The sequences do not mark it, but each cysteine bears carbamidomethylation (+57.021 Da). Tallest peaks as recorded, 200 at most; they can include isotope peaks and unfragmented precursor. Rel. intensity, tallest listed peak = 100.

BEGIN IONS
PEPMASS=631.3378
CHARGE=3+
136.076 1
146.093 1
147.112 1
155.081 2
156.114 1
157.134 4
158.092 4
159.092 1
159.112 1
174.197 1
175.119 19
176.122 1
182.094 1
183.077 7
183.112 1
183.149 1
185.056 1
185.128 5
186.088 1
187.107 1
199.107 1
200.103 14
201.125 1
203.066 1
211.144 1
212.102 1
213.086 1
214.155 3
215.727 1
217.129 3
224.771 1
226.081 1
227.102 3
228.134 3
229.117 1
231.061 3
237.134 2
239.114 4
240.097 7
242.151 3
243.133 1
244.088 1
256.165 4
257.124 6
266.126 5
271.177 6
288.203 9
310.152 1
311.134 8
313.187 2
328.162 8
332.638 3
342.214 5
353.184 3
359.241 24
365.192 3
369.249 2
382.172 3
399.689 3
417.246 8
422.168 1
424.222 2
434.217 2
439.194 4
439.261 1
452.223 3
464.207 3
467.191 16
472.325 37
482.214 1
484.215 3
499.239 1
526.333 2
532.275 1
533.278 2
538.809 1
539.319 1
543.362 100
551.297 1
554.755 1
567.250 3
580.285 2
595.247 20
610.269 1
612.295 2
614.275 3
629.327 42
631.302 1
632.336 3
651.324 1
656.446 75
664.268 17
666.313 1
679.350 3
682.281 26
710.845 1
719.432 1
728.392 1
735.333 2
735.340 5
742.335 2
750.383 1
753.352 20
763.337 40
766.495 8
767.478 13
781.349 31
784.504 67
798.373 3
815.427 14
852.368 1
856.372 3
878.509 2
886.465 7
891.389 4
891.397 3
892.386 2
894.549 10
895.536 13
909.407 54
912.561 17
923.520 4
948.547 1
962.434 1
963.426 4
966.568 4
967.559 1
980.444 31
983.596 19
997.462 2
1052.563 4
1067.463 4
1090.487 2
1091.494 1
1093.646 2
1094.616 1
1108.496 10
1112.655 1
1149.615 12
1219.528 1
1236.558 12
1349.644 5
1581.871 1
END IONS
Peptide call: DDVHQSVQAQQLALALR (99%)
Modifications: none
Chemical formula: C80H134N26O27
Calculated mass: 1890.9912 Da
Cleavages seen: 14 of 16
Taxon: Verticillium dahliae
Precursor neutral mass: 1890.992 Da
Order taken from the database: V3-H4
Explained peaks:
| m/z | ion |
|---|---|
| 543.362 | y5 |
| 656.446 | y6 |
| 784.504 | y7 |
| 909.407 | b8 |
| 763.337 | b7-18 |
| 472.325 | y4 |
| 980.444 | b9 |
| 781.349 | b7 |
| 682.281 | b6 |
| 359.241 | y3 |
| 595.247 | b5 |
| 753.352 | a7 |
| 175.119 | y1 |
| 983.596 | y9 |
| 664.268 | b6-18 |
| 912.561 | y8 |
| 467.191 | b4 |
| 200.103 | int QA |
| 767.478 | y7-17 |
| 895.536 | y8-17 |
| 1236.558 | b11 |
| 1108.496 | b10 |
| 288.203 | y2 |
| 328.162 | int QAQ |
| 271.177 | y2-17 |
| 257.124 | int QQ |
| 185.128 | int LA |
| 1349.644 | b12 |
| 342.214 | y3-17 |
| 266.126 | int HQ |
| 157.134 | int LA-28 |
| 158.092 | y1-17 |
| 963.426 | b9-17 |
| 439.194 | a4 |
| 966.568 | y9-17 |
| 256.165 | int ALA |
| 452.223 | int VHQS |
| 228.134 | int VQ |
| 365.192 | int VHQ |
| 567.250 | a5 |
| 231.061 | b2 |
| 382.172 | b7-18^2 |
| 891.397 | b8-18 |
| 242.151 | int QL |
| 214.155 | int QL-28 |
| 332.638 | b6-18^2 |
| 526.333 | y5-17 |
| 313.187 | int QLA |
| 237.134 | int VH |
| 1090.487 | b10-18 |
| 369.249 | int LALA |
| 482.214 | b9-17^2 |
| 610.269 | b11-17^2 |
| 554.755 | b10^2 |
| 962.434 | b9-18 |
| 1091.494 | b10-18 13C |
| 187.107 | int SV |
| 1219.528 | b11-17 |
| 159.112 | int SV-28 |
| 710.845 | b13^2 |
| 203.066 | a2 |
| 176.122 | y1 13C |

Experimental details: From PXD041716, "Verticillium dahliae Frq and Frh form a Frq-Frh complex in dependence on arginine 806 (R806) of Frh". The biological source of the sample is Verticillium dahliae JR2. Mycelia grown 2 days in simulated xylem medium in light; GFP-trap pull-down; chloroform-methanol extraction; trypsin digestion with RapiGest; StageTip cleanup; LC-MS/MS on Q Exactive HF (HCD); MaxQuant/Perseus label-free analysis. The sample: strain: JR2; material: mycelium; medium: simulated xylem medium; time: 2 days; extract: GFP pull-down eluate. Peptides were produced with trypsin as the protease. Data acquired on Q Exactive HF. Fragment m/z values are singly charged equivalents where a charge could be assigned, and as recorded otherwise.